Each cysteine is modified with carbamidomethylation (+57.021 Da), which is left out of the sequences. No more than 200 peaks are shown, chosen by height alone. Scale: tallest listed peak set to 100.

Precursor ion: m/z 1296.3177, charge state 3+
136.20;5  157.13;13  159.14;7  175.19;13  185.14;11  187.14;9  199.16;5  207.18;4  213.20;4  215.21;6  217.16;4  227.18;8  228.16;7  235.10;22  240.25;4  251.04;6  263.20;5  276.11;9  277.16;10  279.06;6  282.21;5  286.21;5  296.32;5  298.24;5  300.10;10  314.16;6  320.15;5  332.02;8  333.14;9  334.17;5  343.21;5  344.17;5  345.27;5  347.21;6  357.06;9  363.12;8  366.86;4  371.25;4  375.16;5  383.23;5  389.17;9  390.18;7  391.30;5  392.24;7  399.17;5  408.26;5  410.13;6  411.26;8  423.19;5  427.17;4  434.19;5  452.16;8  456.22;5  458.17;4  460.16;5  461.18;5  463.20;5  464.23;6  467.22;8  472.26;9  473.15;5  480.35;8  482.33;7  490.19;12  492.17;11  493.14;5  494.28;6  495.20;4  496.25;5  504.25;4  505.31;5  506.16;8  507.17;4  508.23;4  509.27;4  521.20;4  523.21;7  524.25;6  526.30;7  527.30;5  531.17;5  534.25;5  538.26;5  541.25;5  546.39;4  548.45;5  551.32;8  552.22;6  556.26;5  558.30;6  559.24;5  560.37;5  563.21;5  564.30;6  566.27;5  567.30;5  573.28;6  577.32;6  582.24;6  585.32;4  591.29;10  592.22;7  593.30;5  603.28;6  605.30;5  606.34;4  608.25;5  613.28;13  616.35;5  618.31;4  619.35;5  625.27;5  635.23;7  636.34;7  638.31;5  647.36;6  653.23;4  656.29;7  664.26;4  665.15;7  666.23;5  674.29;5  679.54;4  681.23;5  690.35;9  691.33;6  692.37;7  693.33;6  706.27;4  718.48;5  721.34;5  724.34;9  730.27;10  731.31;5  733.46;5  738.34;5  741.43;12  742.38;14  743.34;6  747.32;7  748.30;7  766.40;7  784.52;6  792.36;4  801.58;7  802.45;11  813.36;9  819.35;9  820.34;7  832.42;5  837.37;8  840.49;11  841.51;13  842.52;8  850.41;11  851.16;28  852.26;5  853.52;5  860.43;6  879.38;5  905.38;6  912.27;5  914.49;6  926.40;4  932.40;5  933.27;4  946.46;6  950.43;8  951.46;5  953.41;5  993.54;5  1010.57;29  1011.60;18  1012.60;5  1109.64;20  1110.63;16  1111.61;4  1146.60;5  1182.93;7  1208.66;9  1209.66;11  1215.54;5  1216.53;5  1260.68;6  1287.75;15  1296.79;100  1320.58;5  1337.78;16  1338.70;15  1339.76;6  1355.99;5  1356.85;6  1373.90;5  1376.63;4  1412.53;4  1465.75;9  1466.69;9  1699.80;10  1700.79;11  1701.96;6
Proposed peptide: ALTGSEDYLLLACDGFFDVVPHQEVVGLVQSHLTR with an M+1 precursor
Match confidence: fairly high, 85%
Next best: something unlisted [very low, 15%]
Mods: only the fixed ones; Monoisotopic mass: 3884.9407 Da; Matched intensity: 23%; Cleavages seen: 21 of 34; Protein match: Protein phosphatase 1F (PPM1F, P49593); Residues: 347-381; Species: Homo sapiens; Residues whose order the peaks leave open: A1-L2, S5-D7, L11-D14, G15-V20, P21-H22, G27-L28
Matched peaks: 175.19 -> y1+ | 276.11 -> y2+ | 389.17 -> y3+ | 526.30 -> y4+ | 613.28 -> y5+ | 741.43 -> y6+ | 840.49 -> y7+ | 1010.57 -> y9+ | 1109.64 -> y10+ | 1208.66 -> y11+ | 1337.78 -> y12+ | 1465.75 -> y13+ | 1699.80 -> y15+ | 1182.93 -> y21++ | 1412.53 -> y25++ | 185.14 -> b2+ | 286.21 -> b3+ | 343.21 -> b4+ | 674.29 -> b7+ | 837.37 -> b8+ | 950.43 -> b9+ | 509.27 -> y4-NH3+ | 993.54 -> y9-NH3+ | 541.25 -> b6-H2O+ | 656.29 -> b7-H2O+ | 819.35 -> b8-H2O+ | 157.13 -> a2+ or y1-H2O+ | 951.46 -> b9+ 13C | 1011.60 -> y9+ 13C | 1110.63 -> y10+ 13C | 1338.70 -> y12+ 13C | 1466.69 -> y13+ 13C | 1700.79 -> y15+ 13C

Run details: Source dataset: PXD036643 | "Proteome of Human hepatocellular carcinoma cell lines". Species of origin: Homo sapiens. Experimental condition: run type: fraction series; strain: HCCLM3; material: cultured cells; health: hepatocellular carcinoma; medium: DMEM with 10% fetal bovine serum; extract: whole-cell lysate tryptic peptides, high-pH reversed-phase fractionated; fraction: 1. Proteins were subjected to digestion with trypsin. Tandem mass spectra were obtained on Q Exactive HF by means of HCD fragmentation. Fragment m/z values are accurate only to about 0.5.